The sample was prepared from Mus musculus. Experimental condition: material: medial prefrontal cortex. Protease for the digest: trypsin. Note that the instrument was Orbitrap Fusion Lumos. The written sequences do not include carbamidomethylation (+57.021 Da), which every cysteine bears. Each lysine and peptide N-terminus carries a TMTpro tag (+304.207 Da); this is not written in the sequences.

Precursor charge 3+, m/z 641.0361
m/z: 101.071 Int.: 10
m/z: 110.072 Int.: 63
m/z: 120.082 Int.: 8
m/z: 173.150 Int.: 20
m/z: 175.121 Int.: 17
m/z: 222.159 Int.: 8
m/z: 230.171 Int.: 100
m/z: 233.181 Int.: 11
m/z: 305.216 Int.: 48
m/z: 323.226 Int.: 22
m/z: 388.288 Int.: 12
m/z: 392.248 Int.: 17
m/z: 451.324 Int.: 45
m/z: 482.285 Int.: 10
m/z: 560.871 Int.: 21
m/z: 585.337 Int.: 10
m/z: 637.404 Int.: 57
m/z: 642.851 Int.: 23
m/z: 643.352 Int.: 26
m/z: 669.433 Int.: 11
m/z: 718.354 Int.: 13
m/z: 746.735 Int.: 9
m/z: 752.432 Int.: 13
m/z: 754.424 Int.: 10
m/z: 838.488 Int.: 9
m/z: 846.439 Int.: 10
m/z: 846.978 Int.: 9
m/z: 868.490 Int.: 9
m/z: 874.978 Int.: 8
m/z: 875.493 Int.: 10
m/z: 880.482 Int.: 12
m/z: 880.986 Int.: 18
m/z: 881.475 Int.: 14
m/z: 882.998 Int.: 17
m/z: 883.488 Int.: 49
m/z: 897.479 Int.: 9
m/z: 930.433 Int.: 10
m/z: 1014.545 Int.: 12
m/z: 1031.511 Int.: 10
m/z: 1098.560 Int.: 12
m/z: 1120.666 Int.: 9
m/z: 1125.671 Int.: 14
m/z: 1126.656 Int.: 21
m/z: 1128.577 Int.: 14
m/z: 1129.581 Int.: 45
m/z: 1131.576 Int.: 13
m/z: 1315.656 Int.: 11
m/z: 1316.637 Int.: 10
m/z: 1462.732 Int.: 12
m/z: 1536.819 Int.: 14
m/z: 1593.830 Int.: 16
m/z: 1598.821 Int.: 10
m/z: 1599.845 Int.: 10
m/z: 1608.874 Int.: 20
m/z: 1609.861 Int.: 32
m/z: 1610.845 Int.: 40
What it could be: {"SKSEEDWK": 0.99}
PTMs: only the fixed ones
Elemental formula: C67[13C]21H140N14[15N]6O26
Mass error: +4.7 ppm
Explained intensity: 23%
Cleavages seen: 5 of 7
Protein: Oxysterol-binding protein-related protein 1 (Osbpl1a, Q91XL9)
Species: Mus musculus
Measured neutral mass: 1920.086 Da
Stretches of unproven order: K2-E4
Fragment annotation: 305.216 -> cleaved tag, 392.248 -> b1, 451.324 -> y1, 585.337 -> b5++, 637.404 -> y2, 642.851 -> b6++, 643.352 -> b6++ iso1, 752.432 -> y3, 881.475 -> y4